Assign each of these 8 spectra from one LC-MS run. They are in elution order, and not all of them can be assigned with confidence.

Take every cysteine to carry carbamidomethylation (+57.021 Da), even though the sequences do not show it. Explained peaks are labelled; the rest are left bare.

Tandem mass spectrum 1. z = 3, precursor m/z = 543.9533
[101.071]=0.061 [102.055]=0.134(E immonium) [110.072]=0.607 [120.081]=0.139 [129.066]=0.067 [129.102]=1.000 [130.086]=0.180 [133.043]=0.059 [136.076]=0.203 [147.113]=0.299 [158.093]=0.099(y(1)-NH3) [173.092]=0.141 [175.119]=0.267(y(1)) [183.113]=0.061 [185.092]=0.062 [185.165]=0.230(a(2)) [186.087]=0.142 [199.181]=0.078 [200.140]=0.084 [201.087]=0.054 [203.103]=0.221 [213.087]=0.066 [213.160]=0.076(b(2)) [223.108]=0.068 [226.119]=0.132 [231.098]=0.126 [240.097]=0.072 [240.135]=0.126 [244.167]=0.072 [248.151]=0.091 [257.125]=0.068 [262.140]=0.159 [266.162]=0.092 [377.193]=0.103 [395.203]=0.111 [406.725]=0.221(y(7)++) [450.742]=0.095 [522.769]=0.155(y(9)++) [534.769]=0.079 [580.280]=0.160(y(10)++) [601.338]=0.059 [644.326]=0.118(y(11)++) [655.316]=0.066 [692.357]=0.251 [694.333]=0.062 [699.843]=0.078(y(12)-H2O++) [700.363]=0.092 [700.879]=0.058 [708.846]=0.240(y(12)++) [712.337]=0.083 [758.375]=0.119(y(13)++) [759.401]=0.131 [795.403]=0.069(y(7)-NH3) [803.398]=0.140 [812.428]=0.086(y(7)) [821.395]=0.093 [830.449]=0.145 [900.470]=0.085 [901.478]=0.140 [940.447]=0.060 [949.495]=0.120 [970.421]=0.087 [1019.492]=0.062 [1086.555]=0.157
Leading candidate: IVEKDTMPPTGERR as its M+1 isotope (almost certain, 99%)
PTMs: none | Theoretical neutral mass: 1627.8352 Da | Share of listed intensity explained: 23% | Source protein: RNA helicase (DPMN_135998, A0A9D4JDD9) | Observed mass: 1628.838 Da (M+1 peak)

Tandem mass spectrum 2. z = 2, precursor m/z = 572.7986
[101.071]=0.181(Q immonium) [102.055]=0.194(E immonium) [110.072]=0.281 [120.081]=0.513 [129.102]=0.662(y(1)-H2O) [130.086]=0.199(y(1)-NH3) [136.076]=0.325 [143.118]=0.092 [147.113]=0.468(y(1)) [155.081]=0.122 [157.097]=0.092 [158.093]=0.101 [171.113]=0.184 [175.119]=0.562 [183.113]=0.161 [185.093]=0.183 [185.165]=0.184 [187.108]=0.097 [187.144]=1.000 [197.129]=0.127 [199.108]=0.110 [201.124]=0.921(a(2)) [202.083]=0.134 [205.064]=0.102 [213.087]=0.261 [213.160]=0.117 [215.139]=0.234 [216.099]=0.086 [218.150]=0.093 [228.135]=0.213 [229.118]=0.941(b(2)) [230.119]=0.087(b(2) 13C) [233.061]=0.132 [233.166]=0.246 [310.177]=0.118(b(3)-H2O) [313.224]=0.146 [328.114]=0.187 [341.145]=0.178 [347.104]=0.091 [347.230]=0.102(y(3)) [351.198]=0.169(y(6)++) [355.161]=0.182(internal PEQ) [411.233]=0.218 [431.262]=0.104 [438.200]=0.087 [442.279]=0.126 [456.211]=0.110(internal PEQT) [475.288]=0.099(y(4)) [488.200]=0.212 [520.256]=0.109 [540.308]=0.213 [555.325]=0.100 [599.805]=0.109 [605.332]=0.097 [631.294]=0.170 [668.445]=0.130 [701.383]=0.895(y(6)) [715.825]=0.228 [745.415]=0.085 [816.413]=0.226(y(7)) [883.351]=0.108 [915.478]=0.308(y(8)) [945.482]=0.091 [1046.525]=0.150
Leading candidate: VEVDPEQTVK as its M+1 isotope (almost certain, 99%)
PTMs: none | Theoretical neutral mass: 1142.5819 Da | Share of listed intensity explained: 40% | Observed mass: 1143.583 Da (M+1 peak)

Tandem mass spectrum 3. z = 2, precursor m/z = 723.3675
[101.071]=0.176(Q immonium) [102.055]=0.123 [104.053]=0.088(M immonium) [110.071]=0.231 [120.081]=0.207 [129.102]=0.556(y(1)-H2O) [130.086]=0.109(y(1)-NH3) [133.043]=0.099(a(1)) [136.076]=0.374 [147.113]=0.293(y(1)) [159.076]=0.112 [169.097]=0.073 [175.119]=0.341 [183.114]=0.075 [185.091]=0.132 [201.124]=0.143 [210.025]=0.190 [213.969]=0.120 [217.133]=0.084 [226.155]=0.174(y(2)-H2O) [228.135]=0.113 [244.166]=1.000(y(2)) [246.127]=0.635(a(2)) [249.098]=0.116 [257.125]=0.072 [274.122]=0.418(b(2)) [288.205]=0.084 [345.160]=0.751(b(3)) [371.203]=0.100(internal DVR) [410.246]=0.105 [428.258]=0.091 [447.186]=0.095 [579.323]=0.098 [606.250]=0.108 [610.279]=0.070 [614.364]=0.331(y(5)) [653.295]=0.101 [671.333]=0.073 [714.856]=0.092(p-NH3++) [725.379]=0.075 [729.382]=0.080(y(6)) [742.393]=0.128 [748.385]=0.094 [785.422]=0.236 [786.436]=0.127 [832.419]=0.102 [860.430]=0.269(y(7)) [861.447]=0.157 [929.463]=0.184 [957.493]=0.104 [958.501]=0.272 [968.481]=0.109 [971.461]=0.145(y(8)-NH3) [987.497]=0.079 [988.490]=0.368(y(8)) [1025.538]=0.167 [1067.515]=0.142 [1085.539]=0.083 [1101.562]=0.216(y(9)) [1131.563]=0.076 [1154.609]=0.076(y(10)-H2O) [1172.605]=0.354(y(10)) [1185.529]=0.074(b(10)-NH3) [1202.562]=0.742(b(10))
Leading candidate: CLALQMDVRDPK (more likely than not, 75%) or anything else (less likely, 25%)
Observed mass: 1444.720 Da

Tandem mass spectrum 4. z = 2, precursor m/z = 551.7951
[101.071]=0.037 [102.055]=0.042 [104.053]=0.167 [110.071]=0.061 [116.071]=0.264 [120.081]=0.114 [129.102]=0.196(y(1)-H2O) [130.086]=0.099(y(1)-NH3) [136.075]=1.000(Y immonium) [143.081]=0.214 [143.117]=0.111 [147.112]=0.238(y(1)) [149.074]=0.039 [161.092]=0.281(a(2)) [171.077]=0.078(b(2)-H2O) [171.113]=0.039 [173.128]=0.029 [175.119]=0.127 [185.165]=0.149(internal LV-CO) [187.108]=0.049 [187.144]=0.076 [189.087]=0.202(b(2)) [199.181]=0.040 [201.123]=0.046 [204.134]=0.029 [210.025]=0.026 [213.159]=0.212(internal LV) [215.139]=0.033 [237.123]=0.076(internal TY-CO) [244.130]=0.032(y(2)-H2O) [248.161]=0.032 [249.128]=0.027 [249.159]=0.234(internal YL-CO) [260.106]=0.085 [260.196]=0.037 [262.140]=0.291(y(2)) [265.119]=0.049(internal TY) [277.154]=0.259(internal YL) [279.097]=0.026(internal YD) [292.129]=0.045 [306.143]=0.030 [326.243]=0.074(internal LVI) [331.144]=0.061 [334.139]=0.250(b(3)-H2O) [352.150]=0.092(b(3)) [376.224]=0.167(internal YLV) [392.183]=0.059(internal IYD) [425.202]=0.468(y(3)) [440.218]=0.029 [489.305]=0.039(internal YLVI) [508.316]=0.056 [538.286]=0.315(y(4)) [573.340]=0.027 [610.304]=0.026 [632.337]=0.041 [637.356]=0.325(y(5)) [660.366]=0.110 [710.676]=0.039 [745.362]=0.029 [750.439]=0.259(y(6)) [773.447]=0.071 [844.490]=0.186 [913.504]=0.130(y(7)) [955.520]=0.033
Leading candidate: STYLVIYDK as its M+1 isotope (almost certain, 99%)
PTMs: none | Theoretical neutral mass: 1100.5754 Da | Share of listed intensity explained: 69% | Source protein: Cytochrome b5 (DPMN_174108, A0A9D4IHK1) | Observed mass: 1101.576 Da (M+1 peak)

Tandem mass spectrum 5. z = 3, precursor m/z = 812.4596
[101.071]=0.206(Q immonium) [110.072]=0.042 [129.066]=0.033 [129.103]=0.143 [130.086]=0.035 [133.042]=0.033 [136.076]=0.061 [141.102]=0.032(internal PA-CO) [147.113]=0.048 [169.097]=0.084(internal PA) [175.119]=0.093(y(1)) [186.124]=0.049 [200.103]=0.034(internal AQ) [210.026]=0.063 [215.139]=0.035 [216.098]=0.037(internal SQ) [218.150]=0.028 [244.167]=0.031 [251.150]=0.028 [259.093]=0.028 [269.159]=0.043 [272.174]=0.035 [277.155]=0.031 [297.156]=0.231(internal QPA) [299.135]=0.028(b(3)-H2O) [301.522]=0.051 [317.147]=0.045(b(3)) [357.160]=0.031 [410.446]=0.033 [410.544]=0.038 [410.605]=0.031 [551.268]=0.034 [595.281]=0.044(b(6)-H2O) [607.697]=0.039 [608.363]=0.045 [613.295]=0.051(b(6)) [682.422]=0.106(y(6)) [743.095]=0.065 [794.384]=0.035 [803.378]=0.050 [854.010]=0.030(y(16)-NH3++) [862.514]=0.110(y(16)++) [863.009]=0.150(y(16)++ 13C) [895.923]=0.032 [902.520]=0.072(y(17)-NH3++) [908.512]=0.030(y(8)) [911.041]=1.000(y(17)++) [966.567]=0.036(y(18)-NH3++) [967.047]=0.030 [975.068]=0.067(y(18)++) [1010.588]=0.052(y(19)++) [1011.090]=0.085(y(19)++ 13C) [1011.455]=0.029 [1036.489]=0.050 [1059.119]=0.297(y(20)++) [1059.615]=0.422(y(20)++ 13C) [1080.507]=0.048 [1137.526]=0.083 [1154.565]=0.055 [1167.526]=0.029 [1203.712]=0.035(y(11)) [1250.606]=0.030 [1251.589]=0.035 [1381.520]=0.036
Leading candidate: TSQPAQPPPAVRPVVPEPTPIVR as its M+2 isotope (highly likely, 90%)
PTMs: none | Theoretical neutral mass: 2432.3540 Da | Share of listed intensity explained: 67% | Source protein: Katanin p80 WD40 repeat-containing subunit B1 (KATNB1, A0A9D4E742) | Observed mass: 2434.357 Da (M+2 peak)

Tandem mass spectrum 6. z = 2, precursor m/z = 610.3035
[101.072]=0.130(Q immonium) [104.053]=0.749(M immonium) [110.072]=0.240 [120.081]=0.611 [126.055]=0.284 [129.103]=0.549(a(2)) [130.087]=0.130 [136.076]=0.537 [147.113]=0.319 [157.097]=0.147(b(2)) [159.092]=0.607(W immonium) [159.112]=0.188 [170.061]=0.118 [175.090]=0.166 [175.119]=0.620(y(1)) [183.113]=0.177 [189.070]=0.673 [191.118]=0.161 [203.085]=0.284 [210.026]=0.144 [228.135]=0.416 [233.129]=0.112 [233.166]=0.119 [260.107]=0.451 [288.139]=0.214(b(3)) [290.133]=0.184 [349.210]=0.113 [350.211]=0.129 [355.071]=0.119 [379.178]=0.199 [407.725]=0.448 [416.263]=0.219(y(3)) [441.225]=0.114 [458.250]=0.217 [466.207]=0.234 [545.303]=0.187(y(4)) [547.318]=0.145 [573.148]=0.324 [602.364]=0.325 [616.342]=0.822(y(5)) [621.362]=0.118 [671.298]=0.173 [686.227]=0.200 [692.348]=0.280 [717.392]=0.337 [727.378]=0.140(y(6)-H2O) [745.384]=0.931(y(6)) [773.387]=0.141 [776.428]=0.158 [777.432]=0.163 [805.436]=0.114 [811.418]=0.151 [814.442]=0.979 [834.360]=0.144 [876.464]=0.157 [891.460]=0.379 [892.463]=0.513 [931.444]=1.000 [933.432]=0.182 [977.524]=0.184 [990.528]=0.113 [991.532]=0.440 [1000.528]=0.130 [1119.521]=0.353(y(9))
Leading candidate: VGMWEAELQR as its M+1 isotope (almost certain, 99%)
PTMs: none | Theoretical neutral mass: 1217.5863 Da | Share of listed intensity explained: 29% | Source protein: BSD domain-containing protein (DPMN_044294, A0A9D4D206) | Observed mass: 1218.592 Da (M+1 peak)

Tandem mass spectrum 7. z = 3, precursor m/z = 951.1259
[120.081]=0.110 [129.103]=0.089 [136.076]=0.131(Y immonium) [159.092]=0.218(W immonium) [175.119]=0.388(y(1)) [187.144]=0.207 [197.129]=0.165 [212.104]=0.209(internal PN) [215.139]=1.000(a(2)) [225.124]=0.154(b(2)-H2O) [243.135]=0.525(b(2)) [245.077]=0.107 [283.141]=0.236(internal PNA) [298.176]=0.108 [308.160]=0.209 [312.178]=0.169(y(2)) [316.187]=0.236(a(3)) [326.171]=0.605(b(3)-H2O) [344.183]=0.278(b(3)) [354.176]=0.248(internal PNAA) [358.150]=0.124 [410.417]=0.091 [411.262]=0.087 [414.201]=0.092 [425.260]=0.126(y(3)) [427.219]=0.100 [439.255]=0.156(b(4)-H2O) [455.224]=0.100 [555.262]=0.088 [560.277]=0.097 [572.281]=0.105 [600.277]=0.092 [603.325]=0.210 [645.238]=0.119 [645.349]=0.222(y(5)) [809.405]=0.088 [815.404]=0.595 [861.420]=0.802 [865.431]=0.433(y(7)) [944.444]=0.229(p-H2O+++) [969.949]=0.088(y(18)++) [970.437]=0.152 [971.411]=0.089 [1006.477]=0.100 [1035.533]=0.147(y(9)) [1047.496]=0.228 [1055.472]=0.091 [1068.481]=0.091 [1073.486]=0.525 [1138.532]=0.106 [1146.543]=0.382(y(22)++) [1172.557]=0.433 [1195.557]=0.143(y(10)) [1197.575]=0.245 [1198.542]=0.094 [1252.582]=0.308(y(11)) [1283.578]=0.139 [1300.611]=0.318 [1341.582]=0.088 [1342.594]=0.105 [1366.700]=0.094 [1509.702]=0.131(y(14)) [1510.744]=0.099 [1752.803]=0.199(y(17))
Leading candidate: EITITPNAAWGGEGSLGCGIGYGYLHR as its M+2 isotope (highly likely, 95%)
PTMs: only the fixed ones | Theoretical neutral mass: 2848.3603 Da | Share of listed intensity explained: 51% | Source protein: PDZ GRASP-type domain-containing protein (DPMN_184804, A0A9D4DJ82) | Observed mass: 2850.356 Da (M+2 peak)

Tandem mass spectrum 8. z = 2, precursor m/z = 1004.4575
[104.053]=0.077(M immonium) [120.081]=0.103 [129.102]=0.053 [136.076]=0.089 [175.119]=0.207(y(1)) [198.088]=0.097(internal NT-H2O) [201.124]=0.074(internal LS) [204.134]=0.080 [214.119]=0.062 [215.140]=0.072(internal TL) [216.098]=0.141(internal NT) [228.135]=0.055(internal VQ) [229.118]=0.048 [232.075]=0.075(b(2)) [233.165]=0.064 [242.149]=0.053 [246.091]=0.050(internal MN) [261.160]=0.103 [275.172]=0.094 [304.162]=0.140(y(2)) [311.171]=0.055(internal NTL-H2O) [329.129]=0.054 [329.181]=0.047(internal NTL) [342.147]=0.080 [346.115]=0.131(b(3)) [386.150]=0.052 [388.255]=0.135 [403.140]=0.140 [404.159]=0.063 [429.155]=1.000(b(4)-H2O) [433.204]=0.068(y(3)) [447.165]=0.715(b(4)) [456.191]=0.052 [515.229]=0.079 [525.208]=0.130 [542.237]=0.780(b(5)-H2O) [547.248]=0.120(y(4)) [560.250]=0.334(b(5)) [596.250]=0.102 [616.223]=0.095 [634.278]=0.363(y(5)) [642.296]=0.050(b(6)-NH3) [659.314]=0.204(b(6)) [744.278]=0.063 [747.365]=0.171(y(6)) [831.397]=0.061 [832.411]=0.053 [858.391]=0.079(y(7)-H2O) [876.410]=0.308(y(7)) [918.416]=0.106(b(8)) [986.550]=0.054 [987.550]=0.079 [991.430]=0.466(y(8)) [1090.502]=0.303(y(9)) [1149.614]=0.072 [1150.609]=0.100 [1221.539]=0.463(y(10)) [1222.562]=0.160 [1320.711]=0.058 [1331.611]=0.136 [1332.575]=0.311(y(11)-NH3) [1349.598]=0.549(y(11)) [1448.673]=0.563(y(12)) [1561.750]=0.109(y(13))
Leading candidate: [Carbamyl]-GMNTLVQMVDELSNEER (highly likely, 85%) or anything else (less likely, 15%)
PTMs: carbamylation on the N-terminus | Theoretical neutral mass: 2006.9037 Da | Mass error: -1.6 ppm | Share of listed intensity explained: 76% | Source protein: 14-3-3 domain-containing protein (DPMN_187485, A0A9D4I938) | Observed mass: 2006.900 Da

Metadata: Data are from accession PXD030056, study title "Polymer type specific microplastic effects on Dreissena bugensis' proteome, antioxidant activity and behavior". Sample origin: Dreissena rostriformis bugensis. Sample details: material: digestive gland. Proteins were subjected to digestion with trypsin. Acquired on Q Exactive HF-X.